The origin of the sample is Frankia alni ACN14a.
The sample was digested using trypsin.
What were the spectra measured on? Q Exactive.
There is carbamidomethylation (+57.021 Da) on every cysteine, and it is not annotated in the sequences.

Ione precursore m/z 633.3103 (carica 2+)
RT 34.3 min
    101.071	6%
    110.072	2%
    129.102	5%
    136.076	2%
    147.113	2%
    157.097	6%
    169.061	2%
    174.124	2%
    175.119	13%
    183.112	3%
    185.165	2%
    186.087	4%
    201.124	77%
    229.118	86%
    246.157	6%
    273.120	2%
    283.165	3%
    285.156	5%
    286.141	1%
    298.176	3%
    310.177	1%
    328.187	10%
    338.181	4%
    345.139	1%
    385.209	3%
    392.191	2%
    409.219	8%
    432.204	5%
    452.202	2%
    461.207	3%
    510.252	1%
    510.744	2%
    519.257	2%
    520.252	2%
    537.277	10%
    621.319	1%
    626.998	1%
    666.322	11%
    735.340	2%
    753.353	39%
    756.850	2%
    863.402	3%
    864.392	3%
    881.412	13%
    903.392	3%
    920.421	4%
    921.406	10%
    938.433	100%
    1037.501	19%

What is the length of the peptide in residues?
A total of 11 residues.

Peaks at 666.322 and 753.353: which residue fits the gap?
The peaks are 87.031 apart, matching serine (S) with residue mass 87.032.

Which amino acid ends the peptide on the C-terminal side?
R (arginine).

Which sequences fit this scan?
1. DLVGQSEQYAR: 99%

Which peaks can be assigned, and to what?
101.071 immonium Q, 129.102 internal-VG-CO, 136.076 immonium Y, 157.097 internal-VG, 175.119 y1, 186.087 internal-GQ, 201.124 a2, 229.118 b2, 246.157 y2, 273.120 internal-GQS, 285.156 internal-VGQ, 310.177 b3-H2O, 328.187 b3, 345.139 internal-QSE, 385.209 b4, 392.191 y3-NH3, 409.219 y3, 432.204 y7-H2O++, 461.207 y8-NH3++, 510.252 y9-H2O++, 510.744 y9-NH3++, 519.257 y9++, 520.252 y4-NH3, 537.277 y4, 666.322 y5, 735.340 y6-H2O, 753.353 y6, 863.402 y7-H2O, 864.392 y7-NH3, 881.412 y7, 920.421 y8-H2O, 921.406 y8-NH3, 938.433 y8, 1037.501 y9

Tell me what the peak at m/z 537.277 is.
It is y4 at m/z 537.277: the last 4 residues (QYAR), charge 1+.